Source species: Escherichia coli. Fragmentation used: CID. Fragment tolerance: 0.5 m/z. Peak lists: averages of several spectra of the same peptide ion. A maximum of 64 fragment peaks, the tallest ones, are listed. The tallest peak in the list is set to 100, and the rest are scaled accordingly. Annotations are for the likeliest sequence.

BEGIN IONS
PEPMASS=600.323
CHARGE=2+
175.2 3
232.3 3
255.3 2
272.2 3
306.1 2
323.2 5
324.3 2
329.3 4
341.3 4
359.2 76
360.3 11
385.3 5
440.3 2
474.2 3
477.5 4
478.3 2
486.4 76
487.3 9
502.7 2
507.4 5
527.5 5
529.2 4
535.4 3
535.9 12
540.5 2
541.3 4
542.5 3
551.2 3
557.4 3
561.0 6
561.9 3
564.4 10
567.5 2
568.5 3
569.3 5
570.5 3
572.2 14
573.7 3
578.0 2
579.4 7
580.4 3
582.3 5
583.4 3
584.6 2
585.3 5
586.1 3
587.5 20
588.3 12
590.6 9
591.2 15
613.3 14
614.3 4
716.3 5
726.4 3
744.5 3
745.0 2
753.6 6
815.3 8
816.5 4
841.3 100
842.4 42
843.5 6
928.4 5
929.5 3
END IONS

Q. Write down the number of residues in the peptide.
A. Its length is 10 residues.

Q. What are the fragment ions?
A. [(175.2, "y1"), (272.2, "y2"), (359.2, "y3"), (474.2, "y4"), (587.5, "y5"), (716.3, "y6"), (815.3, "y7"), (486.4, "y8++"), (385.3, "b3"), (613.3, "b5"), (726.4, "b6"), (841.3, "b7"), (928.4, "b8"), (569.3, "y5-H2O"), (591.2, "precursor-H2O++"), (360.3, "y3 iso1"), (614.3, "b5 iso1"), (842.4, "b7 iso1"), (929.5, "b8 iso1")]

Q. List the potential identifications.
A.
- IDRVEIDSPR (99%)

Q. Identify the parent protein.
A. DNA topoisomerase 4 subunit A (parC, P0AFI2), residues 734 to 743.

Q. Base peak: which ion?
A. The ion observed at m/z 841.3 is b7. It represents the first 7 residues (IDRVEID), charge 1+.

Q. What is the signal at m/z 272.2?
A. The identity of the m/z 272.2 peak is y2: the last 2 residues (PR), charge 1+.

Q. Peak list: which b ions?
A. b3, b5, b6, b7 and b8.